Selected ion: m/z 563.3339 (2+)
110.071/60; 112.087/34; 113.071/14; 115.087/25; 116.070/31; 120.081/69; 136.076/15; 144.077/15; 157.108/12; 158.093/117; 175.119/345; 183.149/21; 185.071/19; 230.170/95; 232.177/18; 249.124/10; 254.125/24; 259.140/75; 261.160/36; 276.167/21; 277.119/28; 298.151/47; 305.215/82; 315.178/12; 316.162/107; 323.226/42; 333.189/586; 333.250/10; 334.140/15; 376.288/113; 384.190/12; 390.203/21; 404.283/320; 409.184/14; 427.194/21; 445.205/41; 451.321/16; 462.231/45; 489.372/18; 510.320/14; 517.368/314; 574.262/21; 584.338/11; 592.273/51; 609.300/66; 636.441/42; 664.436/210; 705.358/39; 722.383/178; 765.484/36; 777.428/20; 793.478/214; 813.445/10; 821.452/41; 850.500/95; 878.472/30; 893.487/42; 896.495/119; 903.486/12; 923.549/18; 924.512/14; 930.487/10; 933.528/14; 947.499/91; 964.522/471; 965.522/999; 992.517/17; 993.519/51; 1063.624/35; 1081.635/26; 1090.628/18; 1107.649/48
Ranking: {"[TMTpro]-VLFEGTR": 0.99}
Modified residues: a TMTpro tag on the N-terminus | Mass error: +1.6 ppm | Explained intensity: 56% | Backbone bonds with an ion: 6 of 6 | Protein: Choline dehydrogenase, mitochondrial (Chdh, Q8BJ64) | Location: 267-273 | Organism: Mus musculus | Order not shown by the fragments: none
Explained peaks: immonium R-NH3 at 112.09 | immonium F at 120.08 | y1-H2O at 157.11 | y1-NH3 at 158.09 | y1 at 175.12 | internal FE-CO at 249.12 | y2-NH3 at 259.14 | internal LF at 261.16 | y2 at 276.17 | internal FE at 277.12 | tag ion at 305.22 | y3-H2O at 315.18 | y3-NH3 at 316.16 | y3 at 333.19 | internal FEG at 334.14 | a1 at 376.29 | internal LFE at 390.20 | b1 at 404.28 | y4-NH3 at 445.21 | y4 at 462.23 | a2 at 489.37 | b2 at 517.37 | y5-NH3 at 592.27 | y5 at 609.30 | a3 at 636.44 | b3 at 664.44 | y6-NH3 at 705.36 | y6 at 722.38 | a4 at 765.48 | b4 at 793.48 | b5 at 850.50

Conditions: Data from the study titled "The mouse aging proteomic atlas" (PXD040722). Species: Mus musculus. The sample: strain: C57BL/6J; genotype: wild type; mixed in run: ages 6, 15, 24 and 30 months. Digestion enzyme: trypsin. The measurements were made on Orbitrap Fusion Lumos.